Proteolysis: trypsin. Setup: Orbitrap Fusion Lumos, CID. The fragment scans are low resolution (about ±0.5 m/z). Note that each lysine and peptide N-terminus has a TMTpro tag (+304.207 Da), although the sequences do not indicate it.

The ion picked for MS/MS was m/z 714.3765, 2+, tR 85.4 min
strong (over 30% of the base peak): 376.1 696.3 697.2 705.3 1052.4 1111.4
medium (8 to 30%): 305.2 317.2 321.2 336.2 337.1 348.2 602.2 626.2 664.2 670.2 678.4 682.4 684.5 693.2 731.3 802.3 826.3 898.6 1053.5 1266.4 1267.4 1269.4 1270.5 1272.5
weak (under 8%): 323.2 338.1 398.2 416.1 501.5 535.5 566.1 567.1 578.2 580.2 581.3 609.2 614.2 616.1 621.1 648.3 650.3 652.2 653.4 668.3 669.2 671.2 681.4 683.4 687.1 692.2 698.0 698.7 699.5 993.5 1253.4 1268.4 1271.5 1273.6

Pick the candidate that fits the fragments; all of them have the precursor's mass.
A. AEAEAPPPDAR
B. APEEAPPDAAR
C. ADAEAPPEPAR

The peptide is APEEAPPDAAR (B). Matches (b and y ions) = 5 for A, 11 for B and 3 for C.

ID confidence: 0.98
Fragment matches: 317.2 -> y3, 348.2 -> a1, 376.1 -> b1, 602.2 -> b3, 609.2 -> y6-NH3, 626.2 -> y6, 697.2 -> y7, 705.3 -> precursor-H2O^2+, 731.3 -> b4, 802.3 -> b5, 826.3 -> y8, 1052.4 -> y10, 1053.5 -> y10 isotope, 1111.4 -> b8, 1253.4 -> b10